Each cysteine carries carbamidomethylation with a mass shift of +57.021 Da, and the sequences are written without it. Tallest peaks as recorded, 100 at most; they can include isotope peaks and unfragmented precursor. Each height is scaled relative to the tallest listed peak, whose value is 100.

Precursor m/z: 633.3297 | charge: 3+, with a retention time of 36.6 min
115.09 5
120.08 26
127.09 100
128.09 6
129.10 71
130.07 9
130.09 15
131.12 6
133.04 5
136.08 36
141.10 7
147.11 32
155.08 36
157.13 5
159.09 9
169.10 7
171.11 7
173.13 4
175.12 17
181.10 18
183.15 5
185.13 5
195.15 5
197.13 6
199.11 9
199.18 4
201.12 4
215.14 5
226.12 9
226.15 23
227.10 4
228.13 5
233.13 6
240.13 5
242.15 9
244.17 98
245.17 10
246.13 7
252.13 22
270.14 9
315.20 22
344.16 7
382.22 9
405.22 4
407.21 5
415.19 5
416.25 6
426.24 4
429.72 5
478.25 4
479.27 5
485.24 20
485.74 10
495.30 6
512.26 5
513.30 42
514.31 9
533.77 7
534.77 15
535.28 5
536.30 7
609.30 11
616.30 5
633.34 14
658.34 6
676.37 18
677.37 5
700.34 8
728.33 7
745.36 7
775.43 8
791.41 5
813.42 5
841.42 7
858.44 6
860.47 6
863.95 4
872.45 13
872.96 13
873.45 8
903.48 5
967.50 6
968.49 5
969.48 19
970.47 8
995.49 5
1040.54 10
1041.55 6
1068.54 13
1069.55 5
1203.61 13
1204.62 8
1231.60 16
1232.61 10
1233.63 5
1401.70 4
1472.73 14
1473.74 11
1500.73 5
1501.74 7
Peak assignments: 147.11 is y1 +K; 244.17 is y2 +P; 315.20 is y3 +A; 416.25 is y4 +T; 513.30 is y5 +P; 676.37 is y6 +Y; 775.43 is y7 +V; 903.48 is y8 +Q; 872.45 is y14(2+); 155.08 is b2 +GP; 252.13 is b3 +P; 536.30 is b5 +QR; 995.49 is b8 +WCL; 129.10 is y1-H2O; 130.09 is y1-NH3; 226.15 is y2-H2O; 495.30 is y5-H2O; 863.95 is y14-NH3(2+); 127.09 is a2; 967.50 is a8; 141.10 is internal AP-CO; 169.10 is internal AP; 171.11 is internal PT-CO; 181.10 is internal PT-H2O; 199.11 is internal PT; 226.12 is internal PQ; 228.13 is internal QV; 242.15 is internal LQ; 270.14 is internal PTA; 382.22 is internal PQR; 479.27 is internal PPQR; 616.30 is internal RWCL; 728.33 is internal PQRWC; 841.42 is internal PQRWCL; 133.04 is C(cam) immonium; 136.08 is Y immonium; 159.09 is W immonium; 128.09 is a2 iso1; 245.17 is y2 iso1; 514.31 is y5 iso1; 677.37 is y6 iso1; 968.49 is a8 iso1
Likeliest peptide: GPPQRWCLQVYPTAPK (99%)
Formula: C87H132N24O22S; Calculated mass: 1896.9669 Da; Backbone bonds with an ion: 11 of 15; Observed mass: 1896.967 Da; Stretches of unproven order: G1-P2, Q4-R5, W6-L8

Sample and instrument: Recorded for this sample: run type: standard. The peptide ions were fragmented by HCD. Source: synthetic peptides.